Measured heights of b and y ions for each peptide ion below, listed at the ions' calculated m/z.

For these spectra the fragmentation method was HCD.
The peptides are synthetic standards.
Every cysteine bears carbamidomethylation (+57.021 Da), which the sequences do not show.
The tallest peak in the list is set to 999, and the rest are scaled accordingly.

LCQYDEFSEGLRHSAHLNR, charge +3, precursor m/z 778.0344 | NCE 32
175.1190 227 y1
274.1220 303 b2
402.1806 65 b3
580.8234 169 y10^2+
688.8607 173 y12^2+
762.3950 401 y13^2+
826.9162 605 y14^2+
834.4329 126 y7
884.4297 691 y15^2+
965.9614 999 y16^2+
1022.4707 244 b17^2+
1029.9906 886 y17^2+
1110.0060 84 y18^2+

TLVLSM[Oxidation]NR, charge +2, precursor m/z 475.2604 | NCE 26
175.1190 9 y1
215.1390 749 b2
262.1183 3 y4^2+
289.1619 18 y2
314.2074 233 b3
318.6603 24 y5^2+
368.1945 132 y6^2+
424.7366 17 y7^2+
427.2915 20 b4
436.1973 36 y3
523.2293 430 y4
636.3134 729 y5
735.3818 999 y6
848.4658 15 y7

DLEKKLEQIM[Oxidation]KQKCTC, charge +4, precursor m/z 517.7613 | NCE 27
179.0485 934 y1
229.1183 335 b2
280.0962 129 y2
348.6438 84 y5^2+
358.1609 73 b3
364.2211 38 b6^2+
412.6913 35 y6^2+
428.7424 54 b7^2+
440.1268 76 y3
458.2550 42 b11^3+
485.5648 35 y11^3+
486.2558 68 b4
492.7717 75 b8^2+
500.9412 60 b12^3+
528.2632 68 y12^3+
542.7510 123 y8^2+
543.6395 85 b13^3+
549.3137 92 b9^2+
568.2218 196 y4
570.9615 428 y13^3+
596.9831 119 b14^3+
606.7803 151 y9^2+
613.9757 999 y14^3+
622.8314 57 b10^2+
630.6656 821 b15^3+
651.6704 90 y15^3+
671.3016 117 y10^2+
686.8788 138 b11^2+
696.2803 98 y5
727.8436 67 y11^2+
791.8911 119 y12^2+
824.3753 49 y6
971.4107 25 y7

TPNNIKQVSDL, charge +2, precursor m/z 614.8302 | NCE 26
132.1019 229 y1
199.1077 143 b2
247.1288 536 y2
334.1609 183 y3
448.2534 154 b8^2+
540.2776 517 b5
549.2829 999 b10^2+
564.3064 749 y10^2+
689.3828 399 y6
796.4312 135 b7
895.4996 256 b8
982.5316 185 b9
1030.5527 182 y9

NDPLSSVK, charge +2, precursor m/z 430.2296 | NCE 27
147.1128 49 y1
230.0771 299 b2
246.1812 19 y2
315.6947 525 y6^2+
327.1299 16 b3
333.2133 44 y3
373.2082 26 y7^2+
420.2453 220 y4
533.3293 185 y5
614.2780 2 b6
630.3821 999 y6
745.4091 65 y7

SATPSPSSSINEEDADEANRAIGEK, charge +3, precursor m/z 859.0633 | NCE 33
147.1128 171 y1
159.0764 554 b2
260.1241 349 b3
276.1554 40 y2
333.1768 445 y3
357.1768 42 b4
429.7432 21 y8^2+
446.2609 109 y4
494.2645 143 y9^2+
517.2980 80 y5
541.2617 67 b6
551.7780 22 y10^2+
587.2966 155 y11^2+
644.8101 79 y12^2+
673.3992 45 y6
709.3313 108 y13^2+
715.3257 56 b8
773.8526 121 y14^2+
787.4421 93 y7
830.8741 403 y15^2+
858.4792 208 y8
887.4161 152 y16^2+
930.9321 268 y17^2+
974.4481 428 y18^2+
987.5218 297 y9
1017.9642 453 y19^2+
1066.4906 999 y20^2+
1102.5487 183 y10
1110.0066 261 y21^2+
1150.5173 63 b23^2+
1158.5273 322 b12
1158.5330 322 y22^2+
1173.5858 303 y11
1288.6128 208 y12
1417.6554 168 y13
1546.6980 116 y14
1660.7408 179 y15
1773.8250 40 y16

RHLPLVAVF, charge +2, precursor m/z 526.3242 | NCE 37
166.0863 490 y1
252.6557 352 b4^2+
265.1547 240 y2
294.1673 42 b2
309.1977 561 b5^2+
358.7319 450 b6^2+
394.2505 124 b7^2+
407.2514 330 b3
617.3882 999 b5
716.4566 635 b6
787.4937 995 b7
886.5621 106 b8

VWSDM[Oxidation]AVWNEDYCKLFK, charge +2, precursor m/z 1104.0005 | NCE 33
147.1128 164 y1
286.1550 534 b2
294.1812 438 y2
373.1870 108 b3
407.2653 244 y3
488.2140 103 b4
535.3602 247 y4
635.2494 80 b5
695.3909 405 y5
706.2865 360 b6
805.3549 182 b7
858.4542 389 y6
961.4266 74 y15^2+
973.4811 259 y7
1102.5238 222 y8
1216.5667 531 y9
1402.6460 999 y10
1501.7144 216 y11
1572.7516 190 y12

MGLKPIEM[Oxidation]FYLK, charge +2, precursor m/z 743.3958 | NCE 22
147.1128 106 y1
189.0692 60 b2
260.1969 85 y2
302.1533 162 b3
423.2602 35 y3
430.2483 225 b4
527.3010 19 b5
528.7753 19 y8^2+
532.2694 29 b9^2+
570.3286 24 y4
592.8228 163 y9^2+
613.8010 65 b10^2+
640.3851 34 b6
649.3649 40 y10^2+
670.3431 18 b11^2+
677.8756 86 y11^2+
717.3640 63 y5
769.4277 37 b7
846.4066 29 y6
959.4907 17 y7
1056.5435 999 y8
1063.5315 35 b9
1184.6384 20 y9
1226.5948 114 b10
1339.6788 89 b11